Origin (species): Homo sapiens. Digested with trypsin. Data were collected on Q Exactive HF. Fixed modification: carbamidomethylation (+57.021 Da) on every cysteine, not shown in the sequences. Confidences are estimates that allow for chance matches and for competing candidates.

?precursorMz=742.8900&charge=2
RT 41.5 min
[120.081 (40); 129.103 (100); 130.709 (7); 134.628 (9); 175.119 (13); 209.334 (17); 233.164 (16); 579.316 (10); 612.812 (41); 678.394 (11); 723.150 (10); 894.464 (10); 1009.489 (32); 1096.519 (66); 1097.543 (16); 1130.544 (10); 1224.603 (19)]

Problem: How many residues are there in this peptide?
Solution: Residue count: 13.

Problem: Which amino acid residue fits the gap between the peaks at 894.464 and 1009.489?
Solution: The residue matching the gap of 115.025 is aspartate (D), residue mass 115.027.

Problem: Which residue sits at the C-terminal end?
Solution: Residue: arginine (R).

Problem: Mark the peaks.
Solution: 175.119 is y1; 579.316 is y5; 678.394 is y6; 894.464 is y8; 1009.489 is y9; 1096.519 is y10; 1224.603 is y11; 612.812 is y11^2; 233.164 is a2; 120.081 is immonium F

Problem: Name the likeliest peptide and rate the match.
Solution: IFKSDSEVAGYIR (99%)

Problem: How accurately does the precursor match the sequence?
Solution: The calculated m/z is 742.8908, so the error is -1.1 ppm.